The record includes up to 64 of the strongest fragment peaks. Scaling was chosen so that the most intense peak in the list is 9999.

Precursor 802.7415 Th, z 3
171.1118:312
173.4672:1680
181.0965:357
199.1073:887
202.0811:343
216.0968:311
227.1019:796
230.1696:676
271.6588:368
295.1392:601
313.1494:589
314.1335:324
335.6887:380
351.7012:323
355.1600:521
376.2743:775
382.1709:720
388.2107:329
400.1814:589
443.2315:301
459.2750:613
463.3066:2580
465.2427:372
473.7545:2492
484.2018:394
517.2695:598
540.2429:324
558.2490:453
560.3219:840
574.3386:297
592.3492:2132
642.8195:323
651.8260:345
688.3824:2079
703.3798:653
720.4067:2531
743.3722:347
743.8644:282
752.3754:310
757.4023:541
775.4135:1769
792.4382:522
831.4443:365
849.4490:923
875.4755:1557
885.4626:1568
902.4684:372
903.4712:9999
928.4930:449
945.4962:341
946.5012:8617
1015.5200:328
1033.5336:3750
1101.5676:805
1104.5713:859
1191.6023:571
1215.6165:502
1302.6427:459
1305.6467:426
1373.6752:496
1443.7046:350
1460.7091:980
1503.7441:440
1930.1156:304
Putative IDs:
- (tmt)-TQTQSQPTNSASPEQESK(tmt) - confident, 99%
Modified residues: a TMT 6/10/11-plex tag on the N-terminus and a TMT 6/10/11-plex tag on K18 | Calculated monoisotopic mass: 2405.2076 Da | Precursor mass error: -2.0 ppm | Matched intensity: 90% | Bonds covered: 15 of 17 | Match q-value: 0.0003 | Taxon: Chaetomium thermophilum | Precursor neutral mass: 2405.203 Da | Order not fixed by the main ion series: T1-Q2, P7-T8
Peaks accounted for: PT-CO internal (171.1118); PT-H2O internal (181.0965); PT internal (199.1073); NS internal (202.0811); QS internal (216.0968); PE internal (227.1019); tag ion (230.1696); SQP-H2O internal (295.1392); SQP internal (313.1494); SPE internal (314.1335); y4-H2O++ (351.7012); PEQ internal (355.1600); y1 (376.2743); PTNS internal (400.1814); b2 (459.2750); y2 (463.3066); y6-NH3++ (465.2427); y6++ (473.7545); PEQE internal (484.2018); y7++ (517.2695); PTNSAS internal (558.2490); b3 (560.3219); y3-H2O (574.3386); y3 (592.3492); b4 (688.3824); y4-NH3 (703.3798); y4 (720.4067); y12-H2O++ (743.3722); y12-NH3++ (743.8644); y12++ (752.3754); b5-H2O (757.4023); b5 (775.4135); y5-H2O (831.4443); y5 (849.4490); a6 (875.4755); b6-H2O (885.4626); b6 (903.4712); y6-H2O (928.4930); y6 (946.5012); y7-H2O (1015.5200); y7 (1033.5336); b8 (1101.5676); y8 (1104.5713); y9 (1191.6023); b9 (1215.6165); b10 (1302.6427); y10 (1305.6467); b11 (1373.6752); b12 (1460.7091); y12 (1503.7441)

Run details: The sample is from Thermochaetoides thermophila. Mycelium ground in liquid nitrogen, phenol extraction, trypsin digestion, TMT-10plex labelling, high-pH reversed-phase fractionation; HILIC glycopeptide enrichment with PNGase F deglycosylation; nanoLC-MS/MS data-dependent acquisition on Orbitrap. The digesting enzyme was trypsin. MS2 spectra: HCD, acquired on Q Exactive Plus.